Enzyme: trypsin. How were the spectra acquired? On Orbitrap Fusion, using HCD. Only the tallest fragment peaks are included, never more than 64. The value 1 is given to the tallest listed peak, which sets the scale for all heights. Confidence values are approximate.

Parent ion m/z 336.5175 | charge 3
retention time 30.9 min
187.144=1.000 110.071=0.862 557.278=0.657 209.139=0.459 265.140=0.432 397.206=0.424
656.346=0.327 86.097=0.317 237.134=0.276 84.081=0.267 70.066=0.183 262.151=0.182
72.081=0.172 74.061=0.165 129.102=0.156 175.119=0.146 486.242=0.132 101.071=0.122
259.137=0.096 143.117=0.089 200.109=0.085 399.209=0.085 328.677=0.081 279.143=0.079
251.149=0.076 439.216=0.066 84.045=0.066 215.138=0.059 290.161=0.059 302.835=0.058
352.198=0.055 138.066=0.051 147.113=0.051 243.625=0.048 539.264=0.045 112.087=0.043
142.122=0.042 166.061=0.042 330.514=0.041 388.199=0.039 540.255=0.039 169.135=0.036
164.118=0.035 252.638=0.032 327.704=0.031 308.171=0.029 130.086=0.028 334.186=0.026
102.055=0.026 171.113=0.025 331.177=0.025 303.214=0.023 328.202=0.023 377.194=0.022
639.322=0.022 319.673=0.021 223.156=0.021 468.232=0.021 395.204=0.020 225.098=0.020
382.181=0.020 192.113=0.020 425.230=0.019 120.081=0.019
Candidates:
1. TIHVASHSR (99%)
Chemical formula: C42H70N16O13
Calculated monoisotopic mass: 1006.5308 Da
Bond coverage: 8 of 8
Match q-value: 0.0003
Neutral mass: 1006.531 Da
Order not shown by the fragments: none
Matched peaks: y1 175.119, y2 262.151, y3 399.209, y3++ 200.109, y4 486.242, y4++ 243.625, y5 557.278, y5++ 279.143, y6 656.346, y6++ 328.677, y7++ 397.206, y7+++ 265.140, y8+++ 302.835, b2 215.138, b3 352.198, y3-NH3 382.181, y4-H2O 468.232, y5-H2O 539.264, y5-NH3 540.255, y6-NH3 639.322, y6-H2O++ 319.673, y7-H2O++ 388.199, b3-H2O 334.186, a1 74.061, a2 187.144, precursor-H2O+++ 330.514, int(VA-CO) 143.117, int(VA) 171.113, int(HV-CO) 209.139, int(IH-CO) 223.156, int(SH) 225.098, int(HV) 237.134, int(IH) 251.149, int(HVA) 308.171, int(HVAS) 395.204, immonium V 72.081, immonium L/I 86.097, immonium H 110.071, immonium R-NH3 112.087